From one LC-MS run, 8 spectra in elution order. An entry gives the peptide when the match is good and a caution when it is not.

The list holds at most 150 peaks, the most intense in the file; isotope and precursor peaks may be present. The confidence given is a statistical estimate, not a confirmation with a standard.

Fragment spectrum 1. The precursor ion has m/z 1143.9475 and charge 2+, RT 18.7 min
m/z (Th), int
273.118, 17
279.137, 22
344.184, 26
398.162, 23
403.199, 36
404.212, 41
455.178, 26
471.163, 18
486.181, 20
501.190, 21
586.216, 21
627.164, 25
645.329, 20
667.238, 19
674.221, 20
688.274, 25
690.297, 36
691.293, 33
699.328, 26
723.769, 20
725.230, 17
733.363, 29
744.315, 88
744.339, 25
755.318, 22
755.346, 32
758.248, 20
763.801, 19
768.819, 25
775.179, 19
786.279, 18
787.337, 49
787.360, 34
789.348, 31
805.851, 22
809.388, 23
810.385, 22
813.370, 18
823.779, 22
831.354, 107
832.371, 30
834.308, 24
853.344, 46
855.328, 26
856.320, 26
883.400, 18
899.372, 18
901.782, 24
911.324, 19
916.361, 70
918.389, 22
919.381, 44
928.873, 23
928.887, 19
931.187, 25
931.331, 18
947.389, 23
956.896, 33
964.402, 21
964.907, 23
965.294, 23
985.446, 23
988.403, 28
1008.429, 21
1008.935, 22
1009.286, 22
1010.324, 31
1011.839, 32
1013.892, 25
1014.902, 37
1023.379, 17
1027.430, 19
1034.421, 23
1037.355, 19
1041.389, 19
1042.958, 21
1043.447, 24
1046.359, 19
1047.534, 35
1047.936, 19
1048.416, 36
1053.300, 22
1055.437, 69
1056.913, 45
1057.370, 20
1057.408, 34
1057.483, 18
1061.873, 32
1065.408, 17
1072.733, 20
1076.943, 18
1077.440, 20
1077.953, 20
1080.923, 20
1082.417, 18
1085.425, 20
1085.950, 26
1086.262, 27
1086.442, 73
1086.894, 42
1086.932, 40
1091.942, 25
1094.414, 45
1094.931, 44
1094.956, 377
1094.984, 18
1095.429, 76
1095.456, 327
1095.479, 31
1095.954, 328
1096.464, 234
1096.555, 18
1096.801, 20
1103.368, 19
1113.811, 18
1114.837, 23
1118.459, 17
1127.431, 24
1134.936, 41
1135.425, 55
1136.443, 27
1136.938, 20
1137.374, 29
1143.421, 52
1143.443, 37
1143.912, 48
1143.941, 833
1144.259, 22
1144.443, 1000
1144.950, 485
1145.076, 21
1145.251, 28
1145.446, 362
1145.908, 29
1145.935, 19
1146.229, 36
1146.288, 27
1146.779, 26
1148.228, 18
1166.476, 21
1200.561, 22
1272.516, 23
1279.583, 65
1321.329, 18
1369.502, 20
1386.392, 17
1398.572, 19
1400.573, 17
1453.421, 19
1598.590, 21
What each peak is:
403.199	y5
744.339	y8
831.354	y9
918.389	y10
1055.437	y11
931.331	b9
1046.359	b10
1369.502	b13
1056.913	b22++
805.851	y17-H3PO4++
964.402	y20-H3PO4++
1048.416	y21-NH3++
398.162	b5-H2O
1094.956	prec-H3PO4++
1134.936	prec-H2O++
1143.941	prec++
964.907	y20-H3PO4++ M+1
1057.408	b22++ M+1
1095.456	prec-H3PO4++ M+1
1095.954	prec-H3PO4++ M+2
1096.464	prec-H3PO4++ M+3
1144.443	prec++ M+1
1144.950	prec++ M+2
1145.446	prec++ M+3
Putative peptide: SSSGPYGS[+79.9663]QDSVHSSPEDGGGGR
P(correct): 30%
Alternatives: SSSGPYGSQDS[+79.9663]VHSSPEDGGGGR, probability 25%; SSSGPY[+79.9663]GSQDSVHSSPEDGGGGR, probability 15%; S[+79.9663]SSGPYGSQDSVHSSPEDGGGGR, probability 5%; another sequence or form, probability 25%
Same sequence; the site is what is uncertain.

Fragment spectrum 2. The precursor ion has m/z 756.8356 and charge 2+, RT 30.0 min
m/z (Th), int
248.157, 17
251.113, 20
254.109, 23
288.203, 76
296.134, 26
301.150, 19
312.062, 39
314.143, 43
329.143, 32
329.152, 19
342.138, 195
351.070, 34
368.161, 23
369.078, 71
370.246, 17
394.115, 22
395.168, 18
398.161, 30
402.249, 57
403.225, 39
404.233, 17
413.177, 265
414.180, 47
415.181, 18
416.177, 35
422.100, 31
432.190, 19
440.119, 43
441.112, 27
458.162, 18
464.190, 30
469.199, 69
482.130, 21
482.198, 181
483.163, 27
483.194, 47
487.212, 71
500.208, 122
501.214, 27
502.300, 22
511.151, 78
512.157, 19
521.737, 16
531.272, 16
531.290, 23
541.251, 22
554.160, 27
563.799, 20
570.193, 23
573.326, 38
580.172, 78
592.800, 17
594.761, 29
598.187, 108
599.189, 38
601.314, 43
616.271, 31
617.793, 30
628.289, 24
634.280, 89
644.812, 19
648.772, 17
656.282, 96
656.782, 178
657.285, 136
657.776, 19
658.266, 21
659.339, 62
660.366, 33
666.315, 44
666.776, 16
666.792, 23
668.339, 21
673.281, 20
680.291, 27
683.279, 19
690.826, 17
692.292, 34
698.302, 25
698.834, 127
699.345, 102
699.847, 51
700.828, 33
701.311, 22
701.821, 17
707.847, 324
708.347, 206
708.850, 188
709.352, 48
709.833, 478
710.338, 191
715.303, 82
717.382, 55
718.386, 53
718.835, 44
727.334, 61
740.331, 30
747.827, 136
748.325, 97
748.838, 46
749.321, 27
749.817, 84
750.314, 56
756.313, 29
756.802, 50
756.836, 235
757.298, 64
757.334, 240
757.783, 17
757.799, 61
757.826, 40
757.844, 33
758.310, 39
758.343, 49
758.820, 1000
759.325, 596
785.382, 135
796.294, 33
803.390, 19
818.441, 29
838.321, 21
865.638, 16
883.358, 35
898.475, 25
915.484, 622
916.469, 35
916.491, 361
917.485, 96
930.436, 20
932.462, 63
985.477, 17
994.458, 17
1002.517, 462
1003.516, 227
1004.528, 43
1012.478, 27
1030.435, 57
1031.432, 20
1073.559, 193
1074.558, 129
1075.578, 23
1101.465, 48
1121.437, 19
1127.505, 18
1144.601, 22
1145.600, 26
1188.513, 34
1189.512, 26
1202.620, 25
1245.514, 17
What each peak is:
288.203	y2
403.225	y3
502.300	y4
573.326	y5
660.366	y6
717.382	y7
818.441	y8
915.484	y9
1002.517	y10
1073.559	y11
1144.601	y12
601.314	y13++
312.062	b3
369.078	b4
440.119	b5
511.151	b6
598.187	b7
796.294	b9
898.475	y9-NH3
985.477	y10-NH3
563.799	y12-H2O++
592.800	y13-NH3++
351.070	b4-H2O
342.138	b5-H3PO4
422.100	b5-H2O
413.177	b6-H3PO4
500.208	b7-H3PO4
580.172	b7-H2O
698.302	b9-H3PO4
1012.478	b13-H3PO4
1127.505	b14-H3PO4
483.163	a6
570.193	a7
707.847	prec-H3PO4++
747.827	prec-H2O++
756.836	prec++
414.180	b6-H3PO4 M+1
415.181	b6-H3PO4 M+2
501.214	b7-H3PO4 M+1
512.157	b6 M+1
599.189	b7 M+1
708.347	prec-H3PO4++ M+1
708.850	prec-H3PO4++ M+2
709.352	prec-H3PO4++ M+3
748.325	prec-H2O++ M+1
757.334	prec++ M+1
916.491	y9 M+1
1003.516	y10 M+1
1004.528	y10 M+2
1074.558	y11 M+1
1145.600	y12 M+1
Putative peptide: S[+79.9663]GSGAASPTGSAVDIR
P(correct): 75%
Alternatives: SGS[+79.9663]GAASPTGSAVDIR, probability 25%
Same sequence; the site is what is uncertain.

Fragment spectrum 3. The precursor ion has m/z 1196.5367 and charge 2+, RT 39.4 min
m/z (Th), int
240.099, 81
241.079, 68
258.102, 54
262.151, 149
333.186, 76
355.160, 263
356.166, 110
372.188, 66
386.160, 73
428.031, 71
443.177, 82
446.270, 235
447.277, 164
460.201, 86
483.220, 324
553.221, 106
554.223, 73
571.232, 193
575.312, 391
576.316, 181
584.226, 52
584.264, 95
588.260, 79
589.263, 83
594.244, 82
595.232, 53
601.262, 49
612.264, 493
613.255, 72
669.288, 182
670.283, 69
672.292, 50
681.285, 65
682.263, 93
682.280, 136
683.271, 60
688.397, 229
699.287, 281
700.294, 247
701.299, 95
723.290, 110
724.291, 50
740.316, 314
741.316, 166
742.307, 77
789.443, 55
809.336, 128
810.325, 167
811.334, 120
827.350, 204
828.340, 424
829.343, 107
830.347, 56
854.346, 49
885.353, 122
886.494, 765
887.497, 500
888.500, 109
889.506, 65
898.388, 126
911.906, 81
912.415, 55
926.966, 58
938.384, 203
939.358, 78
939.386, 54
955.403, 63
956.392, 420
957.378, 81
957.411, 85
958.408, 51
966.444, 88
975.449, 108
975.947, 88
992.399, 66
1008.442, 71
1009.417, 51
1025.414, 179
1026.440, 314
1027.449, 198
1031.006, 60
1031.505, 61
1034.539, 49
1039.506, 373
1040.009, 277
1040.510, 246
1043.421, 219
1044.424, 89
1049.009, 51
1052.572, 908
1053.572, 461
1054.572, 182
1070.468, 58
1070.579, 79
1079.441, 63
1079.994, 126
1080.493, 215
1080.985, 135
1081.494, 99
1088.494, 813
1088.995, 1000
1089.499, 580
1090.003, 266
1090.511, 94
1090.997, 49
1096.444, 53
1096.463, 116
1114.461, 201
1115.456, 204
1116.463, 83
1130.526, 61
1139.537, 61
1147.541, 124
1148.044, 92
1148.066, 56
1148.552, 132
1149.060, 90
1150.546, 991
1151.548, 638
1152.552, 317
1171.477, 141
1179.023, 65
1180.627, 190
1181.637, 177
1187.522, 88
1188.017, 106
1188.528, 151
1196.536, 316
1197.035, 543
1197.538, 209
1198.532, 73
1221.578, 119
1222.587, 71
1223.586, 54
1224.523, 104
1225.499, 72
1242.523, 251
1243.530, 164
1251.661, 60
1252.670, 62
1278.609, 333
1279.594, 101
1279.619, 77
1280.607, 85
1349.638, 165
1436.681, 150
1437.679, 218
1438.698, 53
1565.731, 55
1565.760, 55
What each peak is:
262.151	y2
333.186	y3
446.270	y4
575.312	y5
688.397	y6
789.443	y7
886.494	y8
1150.546	y10
1221.578	y11
1278.609	y12
1349.638	y13
1436.681	y14
975.449	y19++
1088.494	y21++
443.177	b4
571.232	b5
699.287	b6
828.340	b7
885.353	b8
956.392	b9
1043.421	b10
1114.461	b11
1171.477	b12
1242.523	b13
1052.572	y10-H3PO4
1180.627	y12-H3PO4
1251.661	y13-H3PO4
966.444	y19-H2O++
1039.506	y21-H3PO4++
1079.994	y21-NH3++
553.221	b5-H2O
681.285	b6-H2O
682.263	b6-NH3
810.325	b7-H2O
938.384	b9-H2O
939.358	b9-NH3
1025.414	b10-H2O
1096.463	b11-H2O
1224.523	b13-H2O
1225.499	b13-NH3
1147.541	prec-H3PO4++
1187.522	prec-H2O++
1196.536	prec++
355.160	int(PEQ)
483.220	int(PEQQ)
612.264	int(PEQQE)
356.166	int(PEQ) M+1
554.223	b5-H2O M+1
576.316	y5 M+1
683.271	b6-NH3 M+1
700.294	b6 M+1
701.299	b6 M+2
811.334	b7-H2O M+1
829.343	b7 M+1
830.347	b7 M+2
887.497	y8 M+1
888.500	y8 M+2
889.506	y8 M+3
939.386	b9-H2O M+1
975.947	y19++ M+1
1040.009	y21-H3PO4++ M+1
1040.510	y21-H3PO4++ M+2
1044.424	b10 M+1
1053.572	y10-H3PO4 M+1
1054.572	y10-H3PO4 M+2
1080.493	y21-NH3++ M+1
1080.985	y21-NH3++ M+2
1081.494	y21-NH3++ M+3
1088.995	y21++ M+1
1089.499	y21++ M+2
1090.003	y21++ M+3
1115.456	b11 M+1
1116.463	b11 M+2
1148.044	prec-H3PO4++ M+1
1148.552	prec-H3PO4++ M+2
1149.060	prec-H3PO4++ M+3
1151.548	y10 M+1
1152.552	y10 M+2
1181.637	y12-H3PO4 M+1
1188.017	prec-H2O++ M+1
1188.528	prec-H2O++ M+2
1197.035	prec++ M+1
1197.538	prec++ M+2
1222.587	y11 M+1
1223.586	y11 M+2
1243.530	b13 M+1
1252.670	y13-H3PO4 M+1
1279.619	y12 M+1
1437.679	y14 M+1
Putative peptide: SEPEQQEGASAGAPS[+79.9663]PTLELASR
P(correct): 99%
PTMs: phosphorylation on S15
Error: -0.1 ppm
Explained intensity: 79%
Cleavages seen: 18 of 22

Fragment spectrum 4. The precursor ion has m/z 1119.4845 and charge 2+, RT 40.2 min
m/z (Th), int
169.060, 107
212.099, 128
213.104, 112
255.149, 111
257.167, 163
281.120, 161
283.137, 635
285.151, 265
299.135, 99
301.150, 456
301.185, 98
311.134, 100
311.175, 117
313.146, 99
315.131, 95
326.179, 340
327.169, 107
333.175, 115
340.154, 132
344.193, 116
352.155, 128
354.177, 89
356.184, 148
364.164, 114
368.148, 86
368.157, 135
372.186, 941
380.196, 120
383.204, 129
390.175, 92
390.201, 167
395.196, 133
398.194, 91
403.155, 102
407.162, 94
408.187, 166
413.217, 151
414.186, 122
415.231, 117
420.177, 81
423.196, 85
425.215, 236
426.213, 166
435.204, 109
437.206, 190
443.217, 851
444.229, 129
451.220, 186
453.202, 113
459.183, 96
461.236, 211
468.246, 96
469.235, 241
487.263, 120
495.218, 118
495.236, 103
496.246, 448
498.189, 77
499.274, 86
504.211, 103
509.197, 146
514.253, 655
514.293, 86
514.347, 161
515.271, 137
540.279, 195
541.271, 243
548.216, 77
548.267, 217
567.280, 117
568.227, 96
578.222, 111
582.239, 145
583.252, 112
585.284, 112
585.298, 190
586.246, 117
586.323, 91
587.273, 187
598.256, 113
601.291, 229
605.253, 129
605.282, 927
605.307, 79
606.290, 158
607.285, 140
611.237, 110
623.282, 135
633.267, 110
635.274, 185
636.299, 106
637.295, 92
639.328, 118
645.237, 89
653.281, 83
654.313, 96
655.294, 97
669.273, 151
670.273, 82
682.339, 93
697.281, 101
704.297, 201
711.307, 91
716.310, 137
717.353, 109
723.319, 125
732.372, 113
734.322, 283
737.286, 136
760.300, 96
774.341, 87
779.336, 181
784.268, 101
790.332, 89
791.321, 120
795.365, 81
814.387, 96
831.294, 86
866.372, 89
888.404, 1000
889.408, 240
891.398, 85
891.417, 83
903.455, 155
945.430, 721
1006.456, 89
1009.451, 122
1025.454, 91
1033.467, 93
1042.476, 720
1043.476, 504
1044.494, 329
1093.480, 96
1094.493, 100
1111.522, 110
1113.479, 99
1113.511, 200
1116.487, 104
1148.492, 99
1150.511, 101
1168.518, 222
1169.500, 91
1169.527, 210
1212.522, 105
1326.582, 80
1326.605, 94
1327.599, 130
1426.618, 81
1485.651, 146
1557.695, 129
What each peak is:
333.175	y3
390.201	y4
461.236	y5
548.267	y6
605.282	y7
734.322	y8
888.404	y10
945.430	y11
1042.476	y12
605.253	y13++
285.151	b4
372.186	b5
443.217	b6
514.253	b7
585.298	b8
814.387	b11
587.273	y7-H2O
716.310	y8-H2O
1025.454	y12-NH3
1111.522	y13-H3PO4
1168.518	y14-H3PO4
1326.582	y16-H3PO4
354.177	b5-H2O
425.215	b6-H2O
496.246	b7-H2O
567.280	b8-H2O
344.193	a5
415.231	a6
301.150	int(AAAS)
315.131	int(AGGE)
495.218	int(PGPGEG)
606.290	y7 M+1
889.408	y10 M+1
1043.476	y12 M+1
1169.527	y14-H3PO4 M+1
Putative peptide: AAAASAAAASAASGS[+79.9663]PGPGEGSAGGEK
P(correct): 70%
Alternatives: AAAASAAAASAAS[+79.9663]GSPGPGEGSAGGEK, probability 20%; AAAASAAAAS[+79.9663]AASGSPGPGEGSAGGEK, probability 5%
Same sequence; the site is what is uncertain.

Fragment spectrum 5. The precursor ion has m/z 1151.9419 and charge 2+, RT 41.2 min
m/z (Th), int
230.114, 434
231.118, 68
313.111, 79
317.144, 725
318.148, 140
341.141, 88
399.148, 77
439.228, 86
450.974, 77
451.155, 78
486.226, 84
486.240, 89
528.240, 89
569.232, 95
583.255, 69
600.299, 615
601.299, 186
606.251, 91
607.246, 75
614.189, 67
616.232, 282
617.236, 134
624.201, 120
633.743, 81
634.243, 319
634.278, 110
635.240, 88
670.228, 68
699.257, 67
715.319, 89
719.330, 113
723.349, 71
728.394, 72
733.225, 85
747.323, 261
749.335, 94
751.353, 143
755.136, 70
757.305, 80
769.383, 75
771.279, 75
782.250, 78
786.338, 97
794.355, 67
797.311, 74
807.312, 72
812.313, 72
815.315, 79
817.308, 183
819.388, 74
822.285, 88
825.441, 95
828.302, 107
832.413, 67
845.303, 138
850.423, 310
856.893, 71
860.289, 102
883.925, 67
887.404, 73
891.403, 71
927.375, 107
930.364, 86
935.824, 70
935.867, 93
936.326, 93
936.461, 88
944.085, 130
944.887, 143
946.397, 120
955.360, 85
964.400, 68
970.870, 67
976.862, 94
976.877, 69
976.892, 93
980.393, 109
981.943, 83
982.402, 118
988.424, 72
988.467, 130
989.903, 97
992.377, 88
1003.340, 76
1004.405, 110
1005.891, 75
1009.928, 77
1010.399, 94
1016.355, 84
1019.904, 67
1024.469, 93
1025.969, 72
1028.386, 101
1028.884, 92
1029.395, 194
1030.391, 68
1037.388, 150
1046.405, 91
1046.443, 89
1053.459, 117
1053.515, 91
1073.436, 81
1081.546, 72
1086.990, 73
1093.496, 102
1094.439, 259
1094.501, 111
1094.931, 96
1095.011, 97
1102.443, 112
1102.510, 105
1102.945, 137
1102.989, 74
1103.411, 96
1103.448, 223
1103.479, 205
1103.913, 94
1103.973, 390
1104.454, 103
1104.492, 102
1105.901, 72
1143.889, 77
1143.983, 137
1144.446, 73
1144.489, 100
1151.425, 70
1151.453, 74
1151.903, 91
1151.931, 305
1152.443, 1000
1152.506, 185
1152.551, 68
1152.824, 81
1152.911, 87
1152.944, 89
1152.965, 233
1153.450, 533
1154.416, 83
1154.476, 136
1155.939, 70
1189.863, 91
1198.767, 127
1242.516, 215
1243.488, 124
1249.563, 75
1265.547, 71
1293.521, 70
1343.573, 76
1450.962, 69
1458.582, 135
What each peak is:
230.114	y2
317.144	y3
600.299	y6
715.319	y7
1242.516	y11
1458.582	y13
786.338	y14++
845.303	b8
1037.388	b19++
486.226	y5-NH3
964.400	y9-NH3
1009.928	y19-H3PO4++
313.111	b4-H2O
634.243	b7-H3PO4
747.323	b8-H3PO4
944.887	b18-H3PO4++
1028.386	b19-H2O++
817.308	a8
231.118	y2 M+1
318.148	y3 M+1
601.299	y6 M+1
1028.884	b19-H2O++ M+1
1029.395	b19-H2O++ M+2
Putative peptide: GEGSSS[+79.9663]FLSETC[+57.0215]HEDPSVSPN
P(correct): 35%
Alternatives: GEGS[+79.9663]SSFLSETC[+57.0215]HEDPSVSPN, probability 30%; GEGSS[+79.9663]SFLSETC[+57.0215]HEDPSVSPN, probability 20%
Same sequence; the site is what is uncertain.

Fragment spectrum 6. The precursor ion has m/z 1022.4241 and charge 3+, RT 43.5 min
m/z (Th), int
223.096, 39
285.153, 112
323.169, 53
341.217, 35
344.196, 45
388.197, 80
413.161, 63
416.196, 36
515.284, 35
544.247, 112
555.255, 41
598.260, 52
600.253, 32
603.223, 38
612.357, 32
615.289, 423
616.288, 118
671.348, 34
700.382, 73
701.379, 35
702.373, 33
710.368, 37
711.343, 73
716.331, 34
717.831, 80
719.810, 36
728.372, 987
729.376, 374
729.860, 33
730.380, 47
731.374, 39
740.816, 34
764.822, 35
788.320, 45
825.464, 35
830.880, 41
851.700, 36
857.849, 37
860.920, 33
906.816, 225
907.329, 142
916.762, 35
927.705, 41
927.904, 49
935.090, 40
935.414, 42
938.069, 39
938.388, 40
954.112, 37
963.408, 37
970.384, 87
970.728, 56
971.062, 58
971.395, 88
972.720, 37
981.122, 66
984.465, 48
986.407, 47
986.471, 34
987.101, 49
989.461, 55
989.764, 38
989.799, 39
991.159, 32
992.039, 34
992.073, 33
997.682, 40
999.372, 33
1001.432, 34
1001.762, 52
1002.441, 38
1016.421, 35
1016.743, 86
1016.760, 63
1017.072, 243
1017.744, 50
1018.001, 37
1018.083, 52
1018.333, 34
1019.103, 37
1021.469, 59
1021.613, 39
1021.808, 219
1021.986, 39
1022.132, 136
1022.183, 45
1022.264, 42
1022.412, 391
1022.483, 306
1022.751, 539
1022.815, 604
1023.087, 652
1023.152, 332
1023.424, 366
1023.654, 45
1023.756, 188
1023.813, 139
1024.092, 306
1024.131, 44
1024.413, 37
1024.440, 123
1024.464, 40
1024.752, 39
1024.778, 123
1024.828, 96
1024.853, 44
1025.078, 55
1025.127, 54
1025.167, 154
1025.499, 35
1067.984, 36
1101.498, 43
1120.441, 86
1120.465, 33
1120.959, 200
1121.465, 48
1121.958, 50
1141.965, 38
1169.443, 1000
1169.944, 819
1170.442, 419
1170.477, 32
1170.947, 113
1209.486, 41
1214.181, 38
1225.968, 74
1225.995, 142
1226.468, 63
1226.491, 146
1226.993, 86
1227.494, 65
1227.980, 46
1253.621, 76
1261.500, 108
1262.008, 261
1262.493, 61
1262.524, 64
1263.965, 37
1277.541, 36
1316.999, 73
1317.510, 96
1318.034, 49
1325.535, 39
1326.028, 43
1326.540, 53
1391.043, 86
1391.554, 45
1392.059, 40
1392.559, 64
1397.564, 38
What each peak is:
515.284	y4
906.816	y15++
1169.443	y20++
1225.995	y21++
1261.500	y22++
1325.535	y23++
1391.043	y24++
927.705	y24+++
970.384	y25+++
285.153	b3
416.196	b4
544.247	b5
615.289	b6
728.372	b7
1253.621	b12
857.849	y15-H3PO4++
1120.465	y20-H3PO4++
1316.999	y23-NH3++
598.260	b6-NH3
710.368	b7-H2O
711.343	b7-NH3
388.197	a4
700.382	a7
989.764	prec-H3PO4+++
1016.421	prec-H2O+++
1016.743	prec-NH3+++
1022.412	prec+++
616.288	b6 M+1
701.379	a7 M+1
729.376	b7 M+1
730.380	b7 M+2
1016.760	prec-H2O+++ M+1
1017.072	prec-NH3+++ M+1
1022.751	prec+++ M+1
1023.087	prec+++ M+2
1023.424	prec+++ M+3
1169.944	y20++ M+1
1170.442	y20++ M+2
1170.947	y20++ M+3
1226.491	y21++ M+1
1226.993	y21++ M+2
1227.494	y21++ M+3
1262.008	y22++ M+1
1317.510	y23-NH3++ M+1
1326.028	y23++ M+1
1326.540	y23++ M+2
1391.554	y24++ M+1
1392.059	y24++ M+2
1392.559	y24++ M+3
Putative peptide: GVQMQAIPEDAIPEES[+79.9663]GDEDEDDPDKR
P(correct): 90%
PTMs: phosphorylation on S16
Error: +0.4 ppm
Explained intensity: 57%
Cleavages seen: 8 of 26

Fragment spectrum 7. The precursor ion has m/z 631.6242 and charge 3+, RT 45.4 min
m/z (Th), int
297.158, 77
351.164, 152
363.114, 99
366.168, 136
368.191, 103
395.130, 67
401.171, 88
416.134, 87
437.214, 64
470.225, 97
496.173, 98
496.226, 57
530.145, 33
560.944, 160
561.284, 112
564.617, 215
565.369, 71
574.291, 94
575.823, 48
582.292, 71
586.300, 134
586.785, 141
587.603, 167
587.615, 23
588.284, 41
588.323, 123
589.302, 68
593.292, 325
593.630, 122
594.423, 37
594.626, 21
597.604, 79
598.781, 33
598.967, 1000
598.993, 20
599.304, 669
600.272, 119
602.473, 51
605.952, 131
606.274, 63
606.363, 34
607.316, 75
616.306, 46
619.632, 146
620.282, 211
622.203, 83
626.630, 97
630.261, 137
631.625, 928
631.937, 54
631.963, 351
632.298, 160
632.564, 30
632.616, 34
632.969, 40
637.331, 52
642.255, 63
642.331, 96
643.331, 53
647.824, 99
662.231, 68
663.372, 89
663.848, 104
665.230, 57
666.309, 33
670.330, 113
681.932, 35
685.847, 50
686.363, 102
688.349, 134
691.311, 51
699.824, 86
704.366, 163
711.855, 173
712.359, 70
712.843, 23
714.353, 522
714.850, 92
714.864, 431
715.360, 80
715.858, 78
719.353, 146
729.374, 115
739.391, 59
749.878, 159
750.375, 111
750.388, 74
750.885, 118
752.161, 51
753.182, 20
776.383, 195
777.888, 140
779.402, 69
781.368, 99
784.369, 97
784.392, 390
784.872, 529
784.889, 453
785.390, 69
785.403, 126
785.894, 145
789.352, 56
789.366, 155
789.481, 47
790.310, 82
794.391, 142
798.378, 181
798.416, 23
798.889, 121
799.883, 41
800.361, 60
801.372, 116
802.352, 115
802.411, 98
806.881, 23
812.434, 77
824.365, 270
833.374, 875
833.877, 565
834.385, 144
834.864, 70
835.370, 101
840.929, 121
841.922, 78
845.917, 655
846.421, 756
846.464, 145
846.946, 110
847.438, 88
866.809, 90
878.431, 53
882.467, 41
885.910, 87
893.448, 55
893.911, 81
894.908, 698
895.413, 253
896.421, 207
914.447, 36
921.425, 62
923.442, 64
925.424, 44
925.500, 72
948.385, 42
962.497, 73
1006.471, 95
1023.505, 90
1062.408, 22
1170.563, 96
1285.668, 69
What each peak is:
606.274	y6
800.361	y8
1170.563	y12
642.331	y13++
685.847	y14++
714.353	y15++
749.878	y16++
833.374	y17++
395.130	b3
712.843	b14++
781.368	b15++
784.392	y17-H3PO4++
824.365	y17-H2O++
840.929	y18-H3PO4++
297.158	b3-H3PO4
368.191	b4-H3PO4
882.467	b10-H3PO4
663.848	b14-H3PO4++
801.372	b16-NH3++
893.911	b18-NH3++
598.967	prec-H3PO4+++
631.625	prec+++
599.304	prec-H3PO4+++ M+1
631.963	prec+++ M+1
632.298	prec+++ M+2
714.850	y15++ M+1
750.375	y16++ M+1
784.889	y17-H3PO4++ M+1
785.390	y17-H3PO4++ M+2
833.877	y17++ M+1
834.385	y17++ M+2
Putative peptide: NIS[+79.9663]AGSLGSLLGHHHGQGA
P(correct): 99%
PTMs: phosphorylation on S3
Error: -9.6 ppm
Explained intensity: 37%
Cleavages seen: 10 of 18

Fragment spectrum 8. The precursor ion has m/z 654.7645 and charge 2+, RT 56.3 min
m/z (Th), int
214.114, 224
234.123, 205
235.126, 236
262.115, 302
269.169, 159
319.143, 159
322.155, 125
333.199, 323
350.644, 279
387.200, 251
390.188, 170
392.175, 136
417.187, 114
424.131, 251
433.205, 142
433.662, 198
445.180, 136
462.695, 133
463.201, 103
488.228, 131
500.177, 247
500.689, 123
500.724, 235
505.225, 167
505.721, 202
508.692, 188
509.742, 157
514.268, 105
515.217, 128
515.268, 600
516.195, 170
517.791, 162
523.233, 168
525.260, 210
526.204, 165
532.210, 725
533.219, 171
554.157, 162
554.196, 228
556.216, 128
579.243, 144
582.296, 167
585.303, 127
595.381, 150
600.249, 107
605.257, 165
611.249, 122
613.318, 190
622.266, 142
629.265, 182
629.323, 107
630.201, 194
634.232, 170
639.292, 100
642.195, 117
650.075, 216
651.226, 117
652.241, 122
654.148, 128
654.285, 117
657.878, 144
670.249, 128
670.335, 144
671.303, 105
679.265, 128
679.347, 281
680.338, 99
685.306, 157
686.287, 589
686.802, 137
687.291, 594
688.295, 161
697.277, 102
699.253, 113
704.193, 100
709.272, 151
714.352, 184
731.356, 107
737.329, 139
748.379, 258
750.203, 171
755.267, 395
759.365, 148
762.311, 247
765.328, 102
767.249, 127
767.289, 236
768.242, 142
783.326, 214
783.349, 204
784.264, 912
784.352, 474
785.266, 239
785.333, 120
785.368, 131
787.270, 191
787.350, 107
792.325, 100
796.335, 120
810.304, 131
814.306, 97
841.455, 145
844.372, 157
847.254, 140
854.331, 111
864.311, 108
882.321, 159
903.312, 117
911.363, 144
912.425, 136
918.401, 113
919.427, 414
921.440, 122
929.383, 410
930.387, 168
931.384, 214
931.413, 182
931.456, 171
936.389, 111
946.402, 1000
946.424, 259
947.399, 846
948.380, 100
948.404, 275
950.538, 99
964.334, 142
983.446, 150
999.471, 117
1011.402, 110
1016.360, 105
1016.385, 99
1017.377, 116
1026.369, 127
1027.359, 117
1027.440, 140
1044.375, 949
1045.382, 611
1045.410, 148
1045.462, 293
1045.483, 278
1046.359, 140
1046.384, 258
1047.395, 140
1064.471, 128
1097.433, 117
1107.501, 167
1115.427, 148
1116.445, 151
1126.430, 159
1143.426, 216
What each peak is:
582.296	y5
679.347	y6
262.115	b2
630.201	b5
784.264	b7
1044.375	b9
748.379	y7-H3PO4
445.180	b4-H2O
532.210	b5-H3PO4
629.265	b6-H3PO4
686.287	b7-H3PO4
767.249	b7-NH3
783.349	b8-H3PO4
946.402	b9-H3PO4
1026.369	b9-H2O
1027.359	b9-NH3
1045.483	b10-H3PO4
1126.430	b10-NH3
234.123	a2
1016.385	a9
514.268	int(PGPYV)
785.266	b7 M+1
947.399	b9-H3PO4 M+1
948.404	b9-H3PO4 M+2
1045.382	b9 M+1
Putative peptide: NFSNS[+79.9663]PGPYVF
P(correct): 60%
Alternatives: NFS[+79.9663]NSPGPYVF, probability 35%
Same sequence; the site is what is uncertain.

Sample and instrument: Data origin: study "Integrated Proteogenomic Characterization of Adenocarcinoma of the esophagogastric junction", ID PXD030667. Sample source (organism): Homo sapiens. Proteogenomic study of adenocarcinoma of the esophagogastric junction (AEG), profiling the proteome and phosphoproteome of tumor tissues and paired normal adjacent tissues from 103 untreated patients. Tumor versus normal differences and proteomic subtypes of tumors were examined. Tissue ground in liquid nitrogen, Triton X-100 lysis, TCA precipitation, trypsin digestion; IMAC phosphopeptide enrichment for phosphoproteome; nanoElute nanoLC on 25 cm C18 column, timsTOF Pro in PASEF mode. Cleavage enzyme: trypsin.